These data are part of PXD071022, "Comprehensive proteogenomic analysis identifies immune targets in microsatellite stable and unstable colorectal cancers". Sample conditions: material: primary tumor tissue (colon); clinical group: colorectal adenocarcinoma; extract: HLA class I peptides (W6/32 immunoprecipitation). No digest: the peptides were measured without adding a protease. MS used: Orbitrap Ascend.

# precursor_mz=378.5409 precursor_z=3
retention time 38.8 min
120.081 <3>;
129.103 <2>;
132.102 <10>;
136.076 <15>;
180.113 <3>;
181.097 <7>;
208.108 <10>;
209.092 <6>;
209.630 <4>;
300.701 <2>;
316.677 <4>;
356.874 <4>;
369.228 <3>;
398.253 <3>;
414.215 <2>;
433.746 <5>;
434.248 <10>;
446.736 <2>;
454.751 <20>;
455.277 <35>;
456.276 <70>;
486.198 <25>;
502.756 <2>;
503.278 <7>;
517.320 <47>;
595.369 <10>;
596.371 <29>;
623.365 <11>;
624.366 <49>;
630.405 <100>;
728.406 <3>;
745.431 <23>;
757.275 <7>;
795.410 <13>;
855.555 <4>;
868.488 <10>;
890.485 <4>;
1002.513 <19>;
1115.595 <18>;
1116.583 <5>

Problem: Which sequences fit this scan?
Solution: {"QPYDSRRVL": "very strong"}

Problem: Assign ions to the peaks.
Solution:
630.405  y5
486.198  b4-H2O
745.431  y6
454.751  y7++
1002.513  b8
136.076  imm(Y)
132.102  y1
208.108  b2-H2O
503.278  y8++
209.092  b2-NH3
890.485  y7-H2O
728.406  y6-NH3

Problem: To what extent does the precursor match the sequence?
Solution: Taking 378.5402 as the calculated m/z, the error equals +1.7 ppm.